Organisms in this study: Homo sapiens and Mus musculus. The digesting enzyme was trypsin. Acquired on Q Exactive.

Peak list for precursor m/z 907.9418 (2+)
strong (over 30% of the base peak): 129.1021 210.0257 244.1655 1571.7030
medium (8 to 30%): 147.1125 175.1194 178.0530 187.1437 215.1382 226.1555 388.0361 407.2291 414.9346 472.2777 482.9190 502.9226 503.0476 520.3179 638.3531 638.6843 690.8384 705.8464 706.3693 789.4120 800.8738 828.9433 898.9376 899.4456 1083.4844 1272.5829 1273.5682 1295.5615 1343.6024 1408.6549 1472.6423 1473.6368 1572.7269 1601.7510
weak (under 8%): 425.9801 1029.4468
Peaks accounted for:
- y1+, 147.11
- y2+, 244.17
- y3+, 407.23
- y4+, 520.32
- y7+, 789.41
- y11+, 1272.58
- y12+, 1343.60
- y13+, 1472.64
- y14++, 800.87
- b2+, 215.14
- b4+, 472.28
- b10+, 1083.48
- b12+, 1295.56
- b13+, 1408.65
- b14+, 1571.70
- y1-H2O+, 129.10
- y2-H2O+, 226.16
- a2+, 187.14
- parent-H2O++, 898.94
- parent-H2O++ M+1, 899.45
- y13+ M+1, 1473.64
Possible sequences:
  TLKEACDQHGPDLYPK: 0.80
  TLKEACDQHGPDIYPK: 0.20
I/L variants: identical fragment masses.